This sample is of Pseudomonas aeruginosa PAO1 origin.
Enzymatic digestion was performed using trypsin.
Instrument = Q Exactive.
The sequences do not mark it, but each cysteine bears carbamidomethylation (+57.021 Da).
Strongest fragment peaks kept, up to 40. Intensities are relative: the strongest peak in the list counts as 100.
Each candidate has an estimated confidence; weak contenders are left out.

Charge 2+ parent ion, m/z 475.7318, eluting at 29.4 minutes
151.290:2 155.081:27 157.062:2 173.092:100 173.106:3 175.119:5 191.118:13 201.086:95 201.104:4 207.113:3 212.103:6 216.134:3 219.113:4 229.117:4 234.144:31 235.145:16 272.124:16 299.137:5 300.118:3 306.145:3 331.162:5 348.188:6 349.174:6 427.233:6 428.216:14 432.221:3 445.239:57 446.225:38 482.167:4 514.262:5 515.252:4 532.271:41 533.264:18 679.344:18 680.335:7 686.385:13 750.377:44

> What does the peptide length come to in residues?
It contains 9 residues.

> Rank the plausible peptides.
AEAFSPNSK
Probability correct: 99%

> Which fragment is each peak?
173.09: a2 | 201.09: b2 | 445.24: y4 | 750.38: y7 | 532.27: y5 | 234.14: y2 | 679.34: y6 | 272.12: b3 | 428.22: y4-NH3 | 191.12: AF-CO internal | 427.23: y4-H2O | 212.10: PN internal | 348.19: y3 | 514.26: y5-H2O | 299.14: SPN internal | 331.16: y3-NH3 | 219.11: AF internal | 306.15: AFS internal | 216.13: y2-H2O

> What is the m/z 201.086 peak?
At m/z 201.086 the ion is b2, which denotes the first 2 residues (AE), charge 1+.